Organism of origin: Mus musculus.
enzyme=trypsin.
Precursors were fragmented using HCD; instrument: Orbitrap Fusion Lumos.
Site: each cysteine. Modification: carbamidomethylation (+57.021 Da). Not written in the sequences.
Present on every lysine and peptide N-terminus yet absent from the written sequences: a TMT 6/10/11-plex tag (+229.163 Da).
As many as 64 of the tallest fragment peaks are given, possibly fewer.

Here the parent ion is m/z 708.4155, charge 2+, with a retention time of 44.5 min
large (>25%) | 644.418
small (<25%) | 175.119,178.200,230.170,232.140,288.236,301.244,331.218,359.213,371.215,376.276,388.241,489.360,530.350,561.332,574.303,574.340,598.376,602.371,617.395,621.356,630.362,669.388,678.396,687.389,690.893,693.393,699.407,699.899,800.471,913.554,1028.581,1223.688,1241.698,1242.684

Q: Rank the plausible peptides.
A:
1. EGASILLDGRR (99%)

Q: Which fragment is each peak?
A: y1+ = 175.119; whole tag = 230.170; y2+ = 331.218; b1+ = 359.213; y3-NH3+ = 371.215; y3+ = 388.241; b4+ = 574.303; b10++ = 621.356; b5+ = 687.389; precursor-H2O++ = 699.407; precursor-NH3++ = 699.899; b6+ = 800.471; b7+ = 913.554; b8+ = 1028.581; b10-H2O+ = 1223.688; b10+ = 1241.698

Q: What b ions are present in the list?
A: b1, b4, b5, b6, b7, b8 and b10.

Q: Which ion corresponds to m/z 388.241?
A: The peak at m/z 388.241 is y3+: the last 3 residues (GRR), charge 1+.

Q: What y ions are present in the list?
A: y1, y2 and y3.